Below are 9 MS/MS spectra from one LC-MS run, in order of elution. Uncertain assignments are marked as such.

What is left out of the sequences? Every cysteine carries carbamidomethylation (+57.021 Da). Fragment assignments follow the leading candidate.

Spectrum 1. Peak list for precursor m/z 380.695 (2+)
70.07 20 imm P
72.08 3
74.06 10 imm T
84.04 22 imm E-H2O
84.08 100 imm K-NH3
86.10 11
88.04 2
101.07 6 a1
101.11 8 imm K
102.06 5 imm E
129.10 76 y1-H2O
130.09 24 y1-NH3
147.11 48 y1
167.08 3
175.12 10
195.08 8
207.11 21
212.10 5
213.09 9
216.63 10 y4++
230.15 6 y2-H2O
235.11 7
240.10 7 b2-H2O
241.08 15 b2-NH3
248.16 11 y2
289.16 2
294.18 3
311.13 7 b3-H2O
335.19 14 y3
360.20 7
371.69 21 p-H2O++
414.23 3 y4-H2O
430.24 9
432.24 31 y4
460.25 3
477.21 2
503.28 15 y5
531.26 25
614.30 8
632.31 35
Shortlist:
1. QEAPSTK [high]
Chemical formula: C31H53N9O13
Cleavages seen: 5 of 6

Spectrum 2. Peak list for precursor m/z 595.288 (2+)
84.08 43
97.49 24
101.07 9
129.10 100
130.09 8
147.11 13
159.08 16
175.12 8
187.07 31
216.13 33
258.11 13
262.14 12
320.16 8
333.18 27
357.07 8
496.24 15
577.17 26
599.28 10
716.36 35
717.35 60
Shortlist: no confident match

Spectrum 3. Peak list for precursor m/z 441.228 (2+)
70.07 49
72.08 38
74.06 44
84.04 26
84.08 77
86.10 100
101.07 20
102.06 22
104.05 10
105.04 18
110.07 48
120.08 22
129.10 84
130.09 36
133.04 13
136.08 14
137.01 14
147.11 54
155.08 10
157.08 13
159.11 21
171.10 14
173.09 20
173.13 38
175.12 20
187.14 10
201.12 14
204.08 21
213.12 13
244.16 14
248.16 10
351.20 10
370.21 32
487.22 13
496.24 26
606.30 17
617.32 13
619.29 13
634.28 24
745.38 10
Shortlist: none found

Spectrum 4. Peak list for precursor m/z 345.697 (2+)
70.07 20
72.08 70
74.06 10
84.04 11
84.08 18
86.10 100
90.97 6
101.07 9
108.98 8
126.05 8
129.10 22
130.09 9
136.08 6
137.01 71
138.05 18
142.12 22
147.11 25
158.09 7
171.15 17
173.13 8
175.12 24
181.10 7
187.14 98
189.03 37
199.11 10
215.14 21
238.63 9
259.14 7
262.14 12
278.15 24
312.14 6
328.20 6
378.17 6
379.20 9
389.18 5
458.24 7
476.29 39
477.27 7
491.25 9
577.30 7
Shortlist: unassigned

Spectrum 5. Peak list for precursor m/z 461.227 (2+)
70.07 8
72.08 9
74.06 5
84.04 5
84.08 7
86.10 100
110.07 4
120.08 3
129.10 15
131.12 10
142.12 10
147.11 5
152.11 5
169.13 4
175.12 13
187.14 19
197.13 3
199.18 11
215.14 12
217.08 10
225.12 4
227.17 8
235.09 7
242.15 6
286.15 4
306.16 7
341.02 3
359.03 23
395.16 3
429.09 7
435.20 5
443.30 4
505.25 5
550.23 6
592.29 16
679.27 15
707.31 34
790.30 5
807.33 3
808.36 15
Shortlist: not identified

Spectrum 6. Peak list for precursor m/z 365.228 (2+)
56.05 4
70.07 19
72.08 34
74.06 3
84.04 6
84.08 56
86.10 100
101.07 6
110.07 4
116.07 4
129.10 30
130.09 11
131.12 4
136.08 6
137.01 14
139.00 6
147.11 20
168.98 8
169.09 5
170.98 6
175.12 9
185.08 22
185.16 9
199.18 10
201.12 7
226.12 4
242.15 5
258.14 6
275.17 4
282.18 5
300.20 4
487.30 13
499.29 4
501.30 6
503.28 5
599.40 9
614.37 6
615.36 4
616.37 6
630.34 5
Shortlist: unassigned

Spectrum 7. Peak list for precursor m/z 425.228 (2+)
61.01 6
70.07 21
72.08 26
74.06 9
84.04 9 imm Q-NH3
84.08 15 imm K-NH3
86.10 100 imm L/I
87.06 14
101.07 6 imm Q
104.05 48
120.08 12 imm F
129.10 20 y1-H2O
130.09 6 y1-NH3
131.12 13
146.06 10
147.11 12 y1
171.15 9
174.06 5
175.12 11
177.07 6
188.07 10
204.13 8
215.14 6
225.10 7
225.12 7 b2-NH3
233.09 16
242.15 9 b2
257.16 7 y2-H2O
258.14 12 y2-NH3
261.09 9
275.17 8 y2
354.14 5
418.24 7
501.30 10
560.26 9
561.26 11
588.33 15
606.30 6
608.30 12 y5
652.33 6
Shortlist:
1. IQFADQK [low]

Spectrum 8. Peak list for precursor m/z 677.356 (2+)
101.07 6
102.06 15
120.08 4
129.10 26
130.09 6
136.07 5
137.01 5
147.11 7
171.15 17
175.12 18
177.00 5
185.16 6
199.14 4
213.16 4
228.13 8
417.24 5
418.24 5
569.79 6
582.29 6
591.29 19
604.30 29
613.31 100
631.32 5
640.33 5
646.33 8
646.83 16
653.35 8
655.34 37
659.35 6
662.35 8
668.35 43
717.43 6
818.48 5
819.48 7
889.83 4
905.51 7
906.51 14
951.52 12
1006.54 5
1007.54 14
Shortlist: unidentified

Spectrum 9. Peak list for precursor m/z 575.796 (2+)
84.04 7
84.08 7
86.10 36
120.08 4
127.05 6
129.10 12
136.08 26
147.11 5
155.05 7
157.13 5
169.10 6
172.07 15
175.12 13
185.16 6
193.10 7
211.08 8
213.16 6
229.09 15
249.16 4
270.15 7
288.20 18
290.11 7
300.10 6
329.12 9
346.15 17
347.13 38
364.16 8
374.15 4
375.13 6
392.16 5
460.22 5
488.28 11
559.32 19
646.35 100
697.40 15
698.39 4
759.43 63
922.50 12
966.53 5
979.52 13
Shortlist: none found

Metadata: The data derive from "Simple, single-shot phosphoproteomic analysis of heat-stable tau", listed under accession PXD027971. The study's record names Macaca mulatta and Rattus norvegicus. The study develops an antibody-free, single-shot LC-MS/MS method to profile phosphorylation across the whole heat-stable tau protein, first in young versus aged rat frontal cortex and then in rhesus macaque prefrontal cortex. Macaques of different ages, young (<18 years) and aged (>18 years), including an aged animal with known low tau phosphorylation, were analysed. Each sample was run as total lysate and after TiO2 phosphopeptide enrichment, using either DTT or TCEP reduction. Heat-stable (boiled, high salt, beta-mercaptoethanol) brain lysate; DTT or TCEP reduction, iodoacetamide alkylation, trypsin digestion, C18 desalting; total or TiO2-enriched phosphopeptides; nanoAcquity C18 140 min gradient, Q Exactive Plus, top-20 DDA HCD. Peptides were generated by digestion with trypsin.